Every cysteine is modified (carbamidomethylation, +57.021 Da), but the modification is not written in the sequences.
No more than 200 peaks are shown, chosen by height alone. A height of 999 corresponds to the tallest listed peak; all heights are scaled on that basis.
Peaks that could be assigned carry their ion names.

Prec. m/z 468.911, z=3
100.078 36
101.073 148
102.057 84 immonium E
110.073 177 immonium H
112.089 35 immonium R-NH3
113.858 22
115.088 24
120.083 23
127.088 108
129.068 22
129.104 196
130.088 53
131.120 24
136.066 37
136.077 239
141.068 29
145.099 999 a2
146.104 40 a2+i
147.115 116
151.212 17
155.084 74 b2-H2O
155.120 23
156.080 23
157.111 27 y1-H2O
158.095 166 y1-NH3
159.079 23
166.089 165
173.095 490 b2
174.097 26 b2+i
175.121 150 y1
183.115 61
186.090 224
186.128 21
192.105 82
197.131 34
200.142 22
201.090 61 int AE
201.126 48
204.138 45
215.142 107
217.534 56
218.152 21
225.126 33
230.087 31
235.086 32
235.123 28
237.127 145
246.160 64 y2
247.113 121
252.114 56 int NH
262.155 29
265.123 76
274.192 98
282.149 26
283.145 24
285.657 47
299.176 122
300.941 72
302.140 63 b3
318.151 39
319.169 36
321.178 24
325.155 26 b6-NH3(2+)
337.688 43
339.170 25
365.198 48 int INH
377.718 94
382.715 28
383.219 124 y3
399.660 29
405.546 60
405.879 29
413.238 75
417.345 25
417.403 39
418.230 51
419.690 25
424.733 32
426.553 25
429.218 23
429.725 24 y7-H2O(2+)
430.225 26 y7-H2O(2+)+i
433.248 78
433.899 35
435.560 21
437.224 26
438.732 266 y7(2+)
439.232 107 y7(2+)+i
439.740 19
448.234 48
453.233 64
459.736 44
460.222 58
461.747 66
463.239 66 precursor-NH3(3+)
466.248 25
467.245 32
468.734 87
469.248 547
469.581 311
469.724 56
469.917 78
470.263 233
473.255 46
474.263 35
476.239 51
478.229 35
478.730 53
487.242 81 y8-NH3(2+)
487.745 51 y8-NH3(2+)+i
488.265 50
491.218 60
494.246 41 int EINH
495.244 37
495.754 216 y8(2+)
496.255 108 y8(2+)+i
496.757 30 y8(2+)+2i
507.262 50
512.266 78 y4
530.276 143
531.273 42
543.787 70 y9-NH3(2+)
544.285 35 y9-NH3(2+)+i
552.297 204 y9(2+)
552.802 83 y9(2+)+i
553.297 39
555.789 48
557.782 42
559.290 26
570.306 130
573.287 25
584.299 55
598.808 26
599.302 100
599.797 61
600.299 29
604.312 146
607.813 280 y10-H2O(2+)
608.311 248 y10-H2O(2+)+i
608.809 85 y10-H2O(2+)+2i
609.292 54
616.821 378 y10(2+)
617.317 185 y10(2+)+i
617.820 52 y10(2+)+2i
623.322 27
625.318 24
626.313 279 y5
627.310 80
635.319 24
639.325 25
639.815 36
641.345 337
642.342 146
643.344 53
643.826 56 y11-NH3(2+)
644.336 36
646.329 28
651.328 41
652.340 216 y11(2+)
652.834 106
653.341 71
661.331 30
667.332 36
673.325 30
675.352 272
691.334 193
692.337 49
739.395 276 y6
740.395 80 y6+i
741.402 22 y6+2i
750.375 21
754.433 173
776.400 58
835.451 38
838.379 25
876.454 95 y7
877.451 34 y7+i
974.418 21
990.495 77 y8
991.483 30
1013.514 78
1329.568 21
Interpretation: TAEINHLNEHAR
Probability: 99%
Modifications: none
Theoretical neutral mass: 1403.6906 Da
Explained intensity: 42%
Backbone bonds with an ion: 11 of 11
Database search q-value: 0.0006
From protein: Small ribosomal subunit protein uS15 (rpsO, A0A2R8A0S9)
Residues: 33-44
Order not fixed by the main ion series: none

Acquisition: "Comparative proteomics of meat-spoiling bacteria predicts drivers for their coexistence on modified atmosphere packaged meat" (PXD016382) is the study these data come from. For digestion, trypsin was used. MS2 spectra: HCD, acquired on Q Exactive HF-X.